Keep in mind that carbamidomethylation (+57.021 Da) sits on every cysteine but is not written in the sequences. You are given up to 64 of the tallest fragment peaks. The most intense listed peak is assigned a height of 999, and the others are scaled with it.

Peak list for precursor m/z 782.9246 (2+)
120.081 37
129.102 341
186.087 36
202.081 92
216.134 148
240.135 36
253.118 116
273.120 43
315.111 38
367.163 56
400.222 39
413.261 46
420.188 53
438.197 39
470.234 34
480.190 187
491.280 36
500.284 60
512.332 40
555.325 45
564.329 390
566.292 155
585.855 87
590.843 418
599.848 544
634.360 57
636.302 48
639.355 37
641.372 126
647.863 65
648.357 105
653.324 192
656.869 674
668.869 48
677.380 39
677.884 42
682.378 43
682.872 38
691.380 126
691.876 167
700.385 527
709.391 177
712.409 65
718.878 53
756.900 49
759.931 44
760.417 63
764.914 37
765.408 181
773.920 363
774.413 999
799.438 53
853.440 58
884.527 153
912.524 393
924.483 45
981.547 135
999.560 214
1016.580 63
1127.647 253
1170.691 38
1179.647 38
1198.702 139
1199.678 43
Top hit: KQRVEASISKANSF
Confidence: 99%
Modifications: none | Monoisotopic mass: 1563.8369 Da | Mass error: -1.4 ppm | Matched intensity: 80% | Cleavages seen: 12 of 13 | Protein: Complement C4-A (C4A, P0C0L4) | Protein's organism: Homo sapiens | Neutral mass: 1563.835 Da
Peak annotations: y2 at 253.118, y3 at 367.163, y4 at 438.197, y5 at 566.292, y6 at 653.324, y8 at 853.440, y9 at 924.483, y13(2+) at 718.878, b3 at 413.261, b4 at 512.332, b5 at 641.372, b6 at 712.409, b7 at 799.438, b7(2+) at 400.222, b8 at 912.524, b9 at 999.560, b9(2+) at 500.284, b10 at 1127.647, b10(2+) at 564.329, b11(2+) at 599.848, b12(2+) at 656.869, b13(2+) at 700.385, y4-H2O at 420.188, y6-NH3 at 636.302, b2-NH3 at 240.135, b9-H2O at 981.547, b9-H2O(2+) at 491.280, b10-H2O(2+) at 555.325, b11-H2O(2+) at 590.843, b12-H2O(2+) at 647.863, b12-NH3(2+) at 648.357, b13-H2O(2+) at 691.380, b13-NH3(2+) at 691.876, a8 at 884.527, prec-H2O(2+) at 773.920, prec-NH3(2+) at 774.413, internal AN at 186.087, internal NS at 202.081, internal SK at 216.134, internal ANS at 273.120, imm F at 120.081

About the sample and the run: Derived from Homo sapiens. The sample: material: prefrontal cortex, sarkosyl-insoluble filament extract; clinical group: FTLD-TDP type C; extract: sarkosyl-insoluble, chymotrypsin digest; fraction: 3. Cleaved with chymotrypsin. These are HCD spectra acquired on Q Exactive Plus.